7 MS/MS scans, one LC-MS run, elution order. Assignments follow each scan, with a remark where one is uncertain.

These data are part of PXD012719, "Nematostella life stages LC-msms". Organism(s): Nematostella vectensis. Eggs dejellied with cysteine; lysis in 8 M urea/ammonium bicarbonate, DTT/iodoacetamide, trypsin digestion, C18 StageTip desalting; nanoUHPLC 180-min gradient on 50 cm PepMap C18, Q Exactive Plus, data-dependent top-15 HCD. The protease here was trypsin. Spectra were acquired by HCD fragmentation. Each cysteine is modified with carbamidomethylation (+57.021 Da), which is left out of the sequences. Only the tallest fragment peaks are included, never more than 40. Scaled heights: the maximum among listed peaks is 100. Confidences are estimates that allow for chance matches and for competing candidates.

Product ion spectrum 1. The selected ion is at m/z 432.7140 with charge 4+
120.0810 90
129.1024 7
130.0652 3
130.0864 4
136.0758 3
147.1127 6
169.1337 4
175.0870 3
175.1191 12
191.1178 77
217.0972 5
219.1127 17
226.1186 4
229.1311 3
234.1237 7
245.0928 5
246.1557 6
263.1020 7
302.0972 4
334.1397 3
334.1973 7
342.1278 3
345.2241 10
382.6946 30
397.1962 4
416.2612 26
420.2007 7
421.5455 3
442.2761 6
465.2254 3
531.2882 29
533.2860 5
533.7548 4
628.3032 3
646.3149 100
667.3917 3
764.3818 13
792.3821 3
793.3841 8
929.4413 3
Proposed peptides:
1. NFSGGPVHHQMLNMR isolated at M+3 | 80%
2. N[+0.9840]FSGGPVHHQMLNMR isolated at M+2 | 10%
Either deamidation, or the instrument picked a heavier isotope.
Interpreted peaks, assuming the first:
120.0810 90 immonium F
129.1024 7 none
130.0652 3 none
130.0864 4 none
136.0758 3 none
147.1127 6 none
169.1337 4 none
175.0870 3 none
175.1191 12 y1
191.1178 77 none
217.0972 5 none
219.1127 17 none
226.1186 4 none
229.1311 3 none
234.1237 7 a2
245.0928 5 b2-NH3
246.1557 6 none
263.1020 7 none
302.0972 4 none
334.1397 3 none
334.1973 7 none
342.1278 3 none
345.2241 10 none
382.6946 30 none
397.1962 4 none
416.2612 26 none
420.2007 7 y3
421.5455 3 y10+++
442.2761 6 none
465.2254 3 y7++
531.2882 29 none
533.2860 5 y4
533.7548 4 y8++
628.3032 3 none
646.3149 100 none
667.3917 3 none
764.3818 13 none
792.3821 3 y6
793.3841 8 y6 iso1
929.4413 3 y7

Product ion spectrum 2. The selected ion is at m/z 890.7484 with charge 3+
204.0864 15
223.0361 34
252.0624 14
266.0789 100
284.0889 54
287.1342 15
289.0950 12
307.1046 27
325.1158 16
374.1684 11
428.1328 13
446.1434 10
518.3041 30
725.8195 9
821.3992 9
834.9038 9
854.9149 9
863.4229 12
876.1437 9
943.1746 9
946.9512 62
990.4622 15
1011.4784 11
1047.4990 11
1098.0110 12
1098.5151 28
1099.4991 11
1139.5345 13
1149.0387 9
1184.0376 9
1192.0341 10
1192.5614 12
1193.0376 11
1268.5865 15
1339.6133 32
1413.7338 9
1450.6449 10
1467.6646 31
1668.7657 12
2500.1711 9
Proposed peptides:
1. SAQSTTNSPQTVQAEEFTEDKSQR isolated at M+1 | 98%
Modified residues: none | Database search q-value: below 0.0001 | Order taken from the database: S1-Q3, P9-V12, E16-F17, T18-D20, K21-S22, Q23-R24
Interpreted peaks:
204.0864 15 none
223.0361 34 none
252.0624 14 none
266.0789 100 none
284.0889 54 none
287.1342 15 b3
289.0950 12 none
307.1046 27 none
325.1158 16 none
374.1684 11 b4
428.1328 13 none
446.1434 10 none
518.3041 30 y4
725.8195 9 y12-NH3++
821.3992 9 none
834.9038 9 none
854.9149 9 none
863.4229 12 y7
876.1437 9 none
943.1746 9 none
946.9512 62 y16++
990.4622 15 y17++
1011.4784 11 none
1047.4990 11 y18++
1098.0110 12 y19++
1098.5151 28 y19++ iso1
1099.4991 11 none
1139.5345 13 y9
1149.0387 9 none
1184.0376 9 b22++
1192.0341 10 y21++
1192.5614 12 none
1193.0376 11 none
1268.5865 15 y10
1339.6133 32 y11
1413.7338 9 none
1450.6449 10 y12-NH3
1467.6646 31 y12
1668.7657 12 none
2500.1711 9 none

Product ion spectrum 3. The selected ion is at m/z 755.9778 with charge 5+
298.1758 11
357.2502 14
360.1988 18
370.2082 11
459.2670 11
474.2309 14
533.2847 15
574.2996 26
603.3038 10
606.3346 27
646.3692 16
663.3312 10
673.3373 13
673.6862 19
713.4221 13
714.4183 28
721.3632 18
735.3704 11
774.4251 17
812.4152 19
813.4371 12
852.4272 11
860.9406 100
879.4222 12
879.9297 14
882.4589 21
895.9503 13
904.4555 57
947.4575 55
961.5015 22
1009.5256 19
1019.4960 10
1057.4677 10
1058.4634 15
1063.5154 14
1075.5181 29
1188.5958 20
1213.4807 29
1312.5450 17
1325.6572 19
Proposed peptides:
1. AGIQAFLSMQHDKGDGTPLSPGQIHIQPEDFVGQR isolated at M+1 | 90%
Modified residues: none | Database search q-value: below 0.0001 | Order taken from the database: A1-Q4, A5-T17, P18-L19, G22-I24, P28-E29, G33-R35
Interpreted peaks:
298.1758 11 internal PLS
357.2502 14 none
360.1988 18 y3
370.2082 11 b4
459.2670 11 y4
474.2309 14 y8++
533.2847 15 internal PGQIH
574.2996 26 y15+++
603.3038 10 y16+++
606.3346 27 y5
646.3692 16 internal PGQIHI
663.3312 10 y11++
673.3373 13 none
673.6862 19 none
713.4221 13 none
714.4183 28 none
721.3632 18 y6
735.3704 11 none
774.4251 17 none
812.4152 19 y14++
813.4371 12 none
852.4272 11 y15-NH3++
860.9406 100 y15++
879.4222 12 b17++
879.9297 14 b17++ iso1
882.4589 21 none
895.9503 13 y16-NH3++
904.4555 57 y16++
947.4575 55 y8
961.5015 22 none
1009.5256 19 y18++
1019.4960 10 b20-NH3++
1057.4677 10 none
1058.4634 15 none
1063.5154 14 none
1075.5181 29 y9
1188.5958 20 y10
1213.4807 29 none
1312.5450 17 none
1325.6572 19 y11

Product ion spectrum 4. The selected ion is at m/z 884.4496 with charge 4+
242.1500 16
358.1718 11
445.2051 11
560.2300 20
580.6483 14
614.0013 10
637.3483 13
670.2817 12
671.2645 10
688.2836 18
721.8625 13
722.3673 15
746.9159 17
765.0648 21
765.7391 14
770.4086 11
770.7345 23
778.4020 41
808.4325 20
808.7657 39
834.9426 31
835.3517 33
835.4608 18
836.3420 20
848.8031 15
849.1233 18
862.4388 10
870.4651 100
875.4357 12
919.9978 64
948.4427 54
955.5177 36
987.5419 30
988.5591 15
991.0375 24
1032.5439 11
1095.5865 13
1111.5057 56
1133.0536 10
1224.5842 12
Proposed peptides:
1. KILHTAWHPNEDIIAVAATNNLYLFQDSHTT isolated at M+1 | 85%
2. KILHTAWHPNEDIIAVAATNN[+0.9840]LYLFQDSHTT | 5%
3. KILHTAWHPNEDIIAVAATN[+0.9840]NLYLFQDSHTT | 5%
Either deamidation, or the instrument picked a heavier isotope.
Modified residues: none | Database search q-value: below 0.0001 | Order taken from the database: K1-H8, P9-D12, T19-N21, H29-T31
Interpreted peaks, assuming the first:
242.1500 16 internal AVA
358.1718 11 y3
445.2051 11 y4
560.2300 20 y5
580.6483 14 b15+++
614.0013 10 none
637.3483 13 b17+++
670.2817 12 y6-H2O
671.2645 10 y6-NH3
688.2836 18 y6
721.8625 13 b12++
722.3673 15 b12++ iso1
746.9159 17 none
765.0648 21 none
765.7391 14 none
770.4086 11 none
770.7345 23 b21+++
778.4020 41 b13++
808.4325 20 b22+++
808.7657 39 b22+++ iso1
834.9426 31 b14++
835.3517 33 y7
835.4608 18 none
836.3420 20 none
848.8031 15 none
849.1233 18 none
862.4388 10 none
870.4651 100 b15++
875.4357 12 none
919.9978 64 b16++
948.4427 54 y8
955.5177 36 b17++
987.5419 30 b8
988.5591 15 none
991.0375 24 b18++
1032.5439 11 b19-H2O++
1095.5865 13 none
1111.5057 56 y9
1133.0536 10 none
1224.5842 12 y10

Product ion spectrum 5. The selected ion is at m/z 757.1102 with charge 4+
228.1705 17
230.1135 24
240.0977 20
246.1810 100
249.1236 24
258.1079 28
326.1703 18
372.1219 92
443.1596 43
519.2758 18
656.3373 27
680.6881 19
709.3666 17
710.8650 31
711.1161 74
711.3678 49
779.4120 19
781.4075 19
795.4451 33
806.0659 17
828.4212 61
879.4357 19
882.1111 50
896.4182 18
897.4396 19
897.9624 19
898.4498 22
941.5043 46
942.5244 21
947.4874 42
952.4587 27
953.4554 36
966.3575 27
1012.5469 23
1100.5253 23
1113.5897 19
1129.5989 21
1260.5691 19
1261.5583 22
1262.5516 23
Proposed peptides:
1. QEMAFFDDPFHTTGALTTALATHASDVK isolated at M+3 | 85%
2. Q[+0.9840]EMAFFDDPFHTTGALTTALATHASDVK isolated at M+2 | 5%
Either deamidation, or the instrument picked a heavier isotope.
Modified residues: none | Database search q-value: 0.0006 | Order taken from the database: Q1-E2, M3-F5, F6-F10, H11-T17, A21-T22, A24-D26, V27-K28
Interpreted peaks, assuming the first:
228.1705 17 y2-H2O
230.1135 24 a2
240.0977 20 b2-H2O
246.1810 100 y2
249.1236 24 none
258.1079 28 b2
326.1703 18 none
372.1219 92 b3-NH3
443.1596 43 b4-NH3
519.2758 18 y5
656.3373 27 y6
680.6881 19 none
709.3666 17 none
710.8650 31 none
711.1161 74 none
711.3678 49 none
779.4120 19 none
781.4075 19 none
795.4451 33 none
806.0659 17 y23+++
828.4212 61 y8
879.4357 19 none
882.1111 50 none
896.4182 18 none
897.4396 19 none
897.9624 19 y18++
898.4498 22 none
941.5043 46 y9
942.5244 21 none
947.4874 42 none
952.4587 27 none
953.4554 36 none
966.3575 27 b8-H2O
1012.5469 23 y10
1100.5253 23 none
1113.5897 19 y11
1129.5989 21 none
1260.5691 19 none
1261.5583 22 none
1262.5516 23 none

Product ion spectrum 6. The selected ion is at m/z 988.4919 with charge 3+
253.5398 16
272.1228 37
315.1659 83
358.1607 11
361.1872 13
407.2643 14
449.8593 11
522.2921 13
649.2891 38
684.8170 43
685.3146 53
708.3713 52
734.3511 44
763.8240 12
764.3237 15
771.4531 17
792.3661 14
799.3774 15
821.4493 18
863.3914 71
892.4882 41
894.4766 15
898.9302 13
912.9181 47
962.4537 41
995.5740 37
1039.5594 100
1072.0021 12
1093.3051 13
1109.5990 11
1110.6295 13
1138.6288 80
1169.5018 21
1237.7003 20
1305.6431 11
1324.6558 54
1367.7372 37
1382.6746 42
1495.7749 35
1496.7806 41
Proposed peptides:
1. AKDPQESEFHQAVEEVVFAIWDFLK isolated at M+1 | 99%
Modified residues: none | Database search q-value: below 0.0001 | Order taken from the database: A1-D3, P4-H10, F23-K25
Interpreted peaks:
253.5398 16 none
272.1228 37 none
315.1659 83 b3
358.1607 11 internal VEE
361.1872 13 none
407.2643 14 y3
449.8593 11 none
522.2921 13 y4
649.2891 38 b11++
684.8170 43 b12++
685.3146 53 b12++ iso1
708.3713 52 y5
734.3511 44 b13++
763.8240 12 none
764.3237 15 none
771.4531 17 none
792.3661 14 none
799.3774 15 none
821.4493 18 y6
863.3914 71 b15++
892.4882 41 y7
894.4766 15 none
898.9302 13 none
912.9181 47 b16++
962.4537 41 b17++
995.5740 37 none
1039.5594 100 y8
1072.0021 12 none
1093.3051 13 none
1109.5990 11 none
1110.6295 13 none
1138.6288 80 y9
1169.5018 21 b10
1237.7003 20 y10
1305.6431 11 none
1324.6558 54 y22++
1367.7372 37 none
1382.6746 42 none
1495.7749 35 y12
1496.7806 41 y12 iso1

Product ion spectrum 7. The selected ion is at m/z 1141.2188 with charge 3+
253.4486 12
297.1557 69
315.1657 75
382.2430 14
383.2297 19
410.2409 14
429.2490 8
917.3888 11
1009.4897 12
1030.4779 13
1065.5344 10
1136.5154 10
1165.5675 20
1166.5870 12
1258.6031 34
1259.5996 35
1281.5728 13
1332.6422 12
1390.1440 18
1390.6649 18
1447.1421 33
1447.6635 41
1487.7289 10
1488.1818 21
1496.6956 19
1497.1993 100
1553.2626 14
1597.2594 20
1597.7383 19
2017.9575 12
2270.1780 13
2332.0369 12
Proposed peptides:
1. LNSIVDDFWAEISESVDKIEVLYEDESFK isolated at M+2 | 90%
Modified residues: none | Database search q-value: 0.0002 | Order taken from the database: L1-S3, D6-W9, A10-E11, I12-I19, E20-V21, Y23-K29
Interpreted peaks:
253.4486 12 none
297.1557 69 b3-H2O
315.1657 75 b3
382.2430 14 none
383.2297 19 none
410.2409 14 b4-H2O
429.2490 8 none
917.3888 11 y7
1009.4897 12 none
1030.4779 13 y8
1065.5344 10 y18++
1136.5154 10 none
1165.5675 20 y20++
1166.5870 12 none
1258.6031 34 y10
1259.5996 35 y10 iso1
1281.5728 13 none
1332.6422 12 none
1390.1440 18 none
1390.6649 18 none
1447.1421 33 y24++
1447.6635 41 none
1487.7289 10 none
1488.1818 21 y25-NH3++
1496.6956 19 y25++
1497.1993 100 y25++ iso1
1553.2626 14 y26++
1597.2594 20 none
1597.7383 19 y13-NH3
2017.9575 12 none
2270.1780 13 none
2332.0369 12 none